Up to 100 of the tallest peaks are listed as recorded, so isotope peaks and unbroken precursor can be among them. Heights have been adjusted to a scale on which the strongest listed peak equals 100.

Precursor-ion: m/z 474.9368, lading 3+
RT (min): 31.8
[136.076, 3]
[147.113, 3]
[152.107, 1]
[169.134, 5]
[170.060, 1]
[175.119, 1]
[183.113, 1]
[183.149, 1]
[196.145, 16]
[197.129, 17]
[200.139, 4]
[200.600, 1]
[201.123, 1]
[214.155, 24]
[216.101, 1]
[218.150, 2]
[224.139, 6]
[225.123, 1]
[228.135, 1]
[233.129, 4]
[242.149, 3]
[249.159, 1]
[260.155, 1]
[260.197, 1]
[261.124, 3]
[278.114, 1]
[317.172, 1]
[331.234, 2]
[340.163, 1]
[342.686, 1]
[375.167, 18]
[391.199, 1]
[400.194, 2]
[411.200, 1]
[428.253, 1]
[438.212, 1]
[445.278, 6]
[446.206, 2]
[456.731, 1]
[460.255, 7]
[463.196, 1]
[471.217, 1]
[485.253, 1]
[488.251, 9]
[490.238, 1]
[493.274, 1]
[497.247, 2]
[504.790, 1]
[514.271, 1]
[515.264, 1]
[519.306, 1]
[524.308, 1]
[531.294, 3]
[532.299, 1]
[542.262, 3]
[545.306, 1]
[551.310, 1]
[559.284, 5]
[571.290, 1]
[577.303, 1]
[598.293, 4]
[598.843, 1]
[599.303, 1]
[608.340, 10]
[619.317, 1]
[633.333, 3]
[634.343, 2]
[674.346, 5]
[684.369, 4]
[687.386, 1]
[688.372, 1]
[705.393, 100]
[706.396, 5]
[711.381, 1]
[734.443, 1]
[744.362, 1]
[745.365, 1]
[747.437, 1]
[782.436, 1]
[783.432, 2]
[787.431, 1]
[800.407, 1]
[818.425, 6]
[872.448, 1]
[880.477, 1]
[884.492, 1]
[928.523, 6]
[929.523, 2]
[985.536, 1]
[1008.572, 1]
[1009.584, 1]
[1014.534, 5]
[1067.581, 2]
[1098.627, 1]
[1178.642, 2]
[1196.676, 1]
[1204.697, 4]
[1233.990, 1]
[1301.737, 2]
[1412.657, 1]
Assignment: NLPLLNNH(cam)FRK
Conf.: very low
Other possibilities: none
Identified fragments: 147.113 -> y1; 200.139 -> a2; 228.135 -> b2; 493.274 -> y7++; 872.448 -> y6; 985.536 -> y7; 1098.627 -> y8; 1178.642 -> y9-NH3

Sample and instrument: Source species: Candida albicans. Sample conditions: strain: T0; genotype: wild type; material: cells; medium: YPD; time: exponential phase (OD 1.0-1.5). The digesting enzyme was trypsin. Spectra from Q Exactive.